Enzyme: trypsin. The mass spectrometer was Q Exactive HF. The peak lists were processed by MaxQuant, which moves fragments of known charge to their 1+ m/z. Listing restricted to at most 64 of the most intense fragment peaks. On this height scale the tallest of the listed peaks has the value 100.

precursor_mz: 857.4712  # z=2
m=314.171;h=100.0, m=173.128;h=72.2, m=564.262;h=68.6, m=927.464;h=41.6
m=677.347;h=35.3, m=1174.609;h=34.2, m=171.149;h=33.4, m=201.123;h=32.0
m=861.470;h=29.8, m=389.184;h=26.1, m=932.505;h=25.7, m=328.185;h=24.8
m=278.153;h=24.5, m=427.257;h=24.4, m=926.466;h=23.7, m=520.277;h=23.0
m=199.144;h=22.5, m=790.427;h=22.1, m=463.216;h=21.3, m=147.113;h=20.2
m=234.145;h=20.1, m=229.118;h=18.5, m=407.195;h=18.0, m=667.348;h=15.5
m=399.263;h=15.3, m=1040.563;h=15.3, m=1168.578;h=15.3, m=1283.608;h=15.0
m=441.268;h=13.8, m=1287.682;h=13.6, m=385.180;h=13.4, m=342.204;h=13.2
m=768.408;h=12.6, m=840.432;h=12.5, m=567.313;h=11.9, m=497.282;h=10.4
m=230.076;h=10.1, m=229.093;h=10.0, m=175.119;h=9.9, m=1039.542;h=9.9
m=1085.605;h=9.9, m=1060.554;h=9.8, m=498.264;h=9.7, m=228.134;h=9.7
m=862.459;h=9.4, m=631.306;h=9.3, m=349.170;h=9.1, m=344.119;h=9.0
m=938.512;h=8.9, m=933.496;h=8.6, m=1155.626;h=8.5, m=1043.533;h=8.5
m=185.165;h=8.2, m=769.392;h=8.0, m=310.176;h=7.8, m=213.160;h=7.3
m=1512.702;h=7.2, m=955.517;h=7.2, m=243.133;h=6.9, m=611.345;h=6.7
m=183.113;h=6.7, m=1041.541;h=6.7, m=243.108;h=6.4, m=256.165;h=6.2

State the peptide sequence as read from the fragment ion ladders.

Precursor m/z 857.4712 at 2+ works out to 1712.928 Da neutral mass.

y ions in order from the C-terminus, measured from water plus a proton (19.018):
y1 147.113: +128.095 = K
y2 234.145: +87.032 = S
y3 349.170: +115.025 = D
y4 463.216: +114.046 = N
y5 564.262: +101.046 = T
y6 677.347: +113.085 = L/I
y7 790.427: +113.080 = L/I
y8 861.470: +71.043 = A
y9 932.505: +71.035 = A
y10 1060.554: +128.049 = Q
y11 1174.609: +114.055 = N
y12 1287.682: +113.073 = L/I
Taking the last y ion from MH+ leaves 426.25 = an open gap

Reading the b ions from the N-terminus, with a proton (1.007) as the start:
b2 199.144: +198.137 = maybe V + V
b3 314.171: +115.027 = D
b4 427.257: +113.086 = L/I

Reading, N- to C-terminus: {198.137}DLLNQAALLTNDSK (unresolved stretches are given as masses). L is written for L/I.

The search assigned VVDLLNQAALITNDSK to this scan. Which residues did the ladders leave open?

198.137 = VV (calculated 198.137)
Whole peptide: calculated 1712.931 Da, measured 1712.928.

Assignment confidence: very high
What each peak is:
ion	m/z
y1	147.113
a2	171.149
b2	199.144
internal DL-CO	201.123
internal LN	228.134
internal DL	229.118
internal ND	230.076
y2	234.145
internal NQ	243.108
internal AAL	256.165
b3	314.171
internal VDL	328.185
internal DLL	342.204
y3	349.170
a4	399.263
b4	427.257
internal VDLL	441.268
y4	463.216
y5	564.262
y6	677.347
y7	790.427
y8	861.470
y9	932.505
y10-NH3	1043.533
y10	1060.554
y11	1174.609
y12	1287.682